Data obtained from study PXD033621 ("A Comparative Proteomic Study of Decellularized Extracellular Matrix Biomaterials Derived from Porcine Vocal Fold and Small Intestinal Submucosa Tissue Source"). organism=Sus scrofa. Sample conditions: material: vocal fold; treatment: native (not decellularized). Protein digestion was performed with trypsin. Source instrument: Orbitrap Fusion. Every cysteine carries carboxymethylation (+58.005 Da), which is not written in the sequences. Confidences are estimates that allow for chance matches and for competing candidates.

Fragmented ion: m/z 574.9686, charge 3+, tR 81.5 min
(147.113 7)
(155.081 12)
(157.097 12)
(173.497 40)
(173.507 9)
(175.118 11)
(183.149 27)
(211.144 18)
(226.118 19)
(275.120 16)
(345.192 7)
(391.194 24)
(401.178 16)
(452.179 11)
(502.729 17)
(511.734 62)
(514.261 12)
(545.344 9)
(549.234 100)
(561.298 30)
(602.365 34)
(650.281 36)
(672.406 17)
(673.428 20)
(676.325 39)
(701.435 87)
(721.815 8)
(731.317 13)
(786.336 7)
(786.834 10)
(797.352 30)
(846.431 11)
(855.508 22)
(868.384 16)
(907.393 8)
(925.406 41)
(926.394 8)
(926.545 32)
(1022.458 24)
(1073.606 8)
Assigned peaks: y1 (147.113); y4 (452.179); y5 (549.234); y5^2 (275.120); y6 (650.281); y7 (797.352); y8 (868.384); y9 (925.406); y10 (1022.458); y10^2 (511.734); b5 (545.344); b6 (602.365); b7 (701.435); b9 (855.508); b10 (926.545); b11 (1073.606); y9-18 (907.393); y10-18^2 (502.729); int PG (155.081); int GV (157.097); int PGA (226.118)
Best hit: KGVLFGVPGAFTPGCSK [99%]
Mods: only the fixed ones
Calculated monoisotopic mass: 1721.8811 Da
Cleavages seen: 10 of 16
Observed mass: 1721.884 Da
Residues the ladder does not order: K1-F5, G14-S16